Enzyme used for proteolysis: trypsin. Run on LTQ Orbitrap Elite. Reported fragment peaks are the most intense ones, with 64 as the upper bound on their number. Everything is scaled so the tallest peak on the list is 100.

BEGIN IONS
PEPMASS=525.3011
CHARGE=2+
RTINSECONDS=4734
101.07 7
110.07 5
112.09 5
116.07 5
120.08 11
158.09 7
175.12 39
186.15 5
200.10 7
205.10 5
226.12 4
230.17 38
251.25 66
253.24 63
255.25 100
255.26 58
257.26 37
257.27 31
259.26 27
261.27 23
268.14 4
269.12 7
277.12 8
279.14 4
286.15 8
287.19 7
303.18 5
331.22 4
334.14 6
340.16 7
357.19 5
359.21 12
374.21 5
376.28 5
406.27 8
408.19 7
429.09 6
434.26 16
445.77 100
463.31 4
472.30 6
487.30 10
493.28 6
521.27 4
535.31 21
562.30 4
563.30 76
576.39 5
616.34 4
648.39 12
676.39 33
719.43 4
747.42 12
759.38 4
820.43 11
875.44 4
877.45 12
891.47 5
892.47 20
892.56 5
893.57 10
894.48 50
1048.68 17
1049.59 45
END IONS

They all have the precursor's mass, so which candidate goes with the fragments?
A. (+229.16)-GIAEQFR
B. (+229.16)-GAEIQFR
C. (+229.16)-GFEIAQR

Select C ((+229.16)-GFEIAQR).

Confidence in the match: 99%
Assigned peaks: 175.12 is y1; 303.18 is y2; 374.21 is y3; 487.30 is y4; 616.34 is y5; 287.19 is b1; 434.26 is b2; 563.30 is b3; 676.39 is b4; 747.42 is b5; 158.09 is y1-NH3; 286.15 is y2-NH3; 357.19 is y3-NH3; 406.27 is a2; 535.31 is a3; 648.39 is a4; 719.43 is a5; 1049.59 is parent; 101.07 is Q immonium; 112.09 is R-NH3 immonium; 120.08 is F immonium; 230.17 is tag ion